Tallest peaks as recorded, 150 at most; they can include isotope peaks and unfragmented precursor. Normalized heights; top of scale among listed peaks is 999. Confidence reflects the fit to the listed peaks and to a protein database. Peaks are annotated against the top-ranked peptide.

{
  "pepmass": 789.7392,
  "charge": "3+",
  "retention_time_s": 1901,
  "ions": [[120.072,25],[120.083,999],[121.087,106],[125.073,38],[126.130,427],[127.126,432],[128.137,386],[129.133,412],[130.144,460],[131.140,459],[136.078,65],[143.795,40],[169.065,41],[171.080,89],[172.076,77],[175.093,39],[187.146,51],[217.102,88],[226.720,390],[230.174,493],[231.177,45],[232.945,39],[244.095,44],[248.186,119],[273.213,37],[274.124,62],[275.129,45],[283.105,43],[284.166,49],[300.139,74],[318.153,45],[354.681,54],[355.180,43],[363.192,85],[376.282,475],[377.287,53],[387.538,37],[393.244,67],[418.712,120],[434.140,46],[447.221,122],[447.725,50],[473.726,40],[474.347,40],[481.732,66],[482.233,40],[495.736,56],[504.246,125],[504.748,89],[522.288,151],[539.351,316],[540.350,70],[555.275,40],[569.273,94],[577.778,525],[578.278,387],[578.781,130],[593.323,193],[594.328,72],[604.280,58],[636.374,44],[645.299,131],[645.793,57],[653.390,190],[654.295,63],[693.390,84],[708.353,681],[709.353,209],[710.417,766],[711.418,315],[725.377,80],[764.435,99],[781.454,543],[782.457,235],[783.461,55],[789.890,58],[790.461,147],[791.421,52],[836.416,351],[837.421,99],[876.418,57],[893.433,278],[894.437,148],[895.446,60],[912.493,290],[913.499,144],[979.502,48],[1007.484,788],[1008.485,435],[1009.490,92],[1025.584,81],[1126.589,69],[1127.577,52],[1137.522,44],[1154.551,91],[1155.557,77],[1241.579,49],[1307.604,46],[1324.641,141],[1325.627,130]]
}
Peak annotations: 376.282 = y1 +K(tmt), 539.351 = y2 +Y, 653.390 = y3 +N, 710.417 = y4 +G, 781.454 = y5 +A, 912.493 = y6 +M, 1025.584 = y7 +L, 393.244 = b1 +(tmt)-Y, 522.288 = b2 +E, 593.323 = b3 +A, 708.353 = b4 +D, 836.416 = b5 +Q, 893.433 = b6 +G, 1007.484 = b7 +N, 1154.551 = b8 +F, 1241.579 = b9 +S, 636.374 = y3-NH3, 693.390 = y4-NH3, 764.435 = y5-NH3, 876.418 = b6-NH3, 1137.522 = b8-NH3, 1324.641 = b10-H2O, 1325.627 = b10-NH3, 172.076 = int(GN), 244.095 = int(DQ), 300.139 = int(QGN), 120.083 = imm. F, 136.078 = imm. Y, 230.174 = cleaved tag, 126.130 = tag reporter, 127.126 = tag reporter, 128.137 = tag reporter, 129.133 = tag reporter, 130.144 = tag reporter, 131.140 = tag reporter, 121.087 = imm. F isotope, 231.177 = cleaved tag isotope, 377.287 = y1 isotope, 540.350 = y2 isotope, 594.328 = b3 isotope, 709.353 = b4 isotope, 711.418 = y4 isotope, 782.457 = y5 isotope, 783.461 = y5 2nd isotope, 837.421 = b5 isotope, 894.437 = b6 isotope, 895.446 = b6 2nd isotope, 913.499 = y6 isotope, 1008.485 = b7 isotope, 1009.490 = b7 2nd isotope, 1155.557 = b8 isotope
Call: (tmt)-YEADQGNFSTLMAGNYK(tmt) (confidence 99%)
Explained intensity: 74%; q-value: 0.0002; Precursor neutral mass: 2366.196 Da; Stretches of unproven order: none

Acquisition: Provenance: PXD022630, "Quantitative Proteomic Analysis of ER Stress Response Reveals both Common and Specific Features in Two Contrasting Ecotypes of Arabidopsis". The sample is from Arabidopsis thaliana. Sample details: material: whole seedlings. The digestion used trypsin. Spectra from Q Exactive, fragmentation method HCD.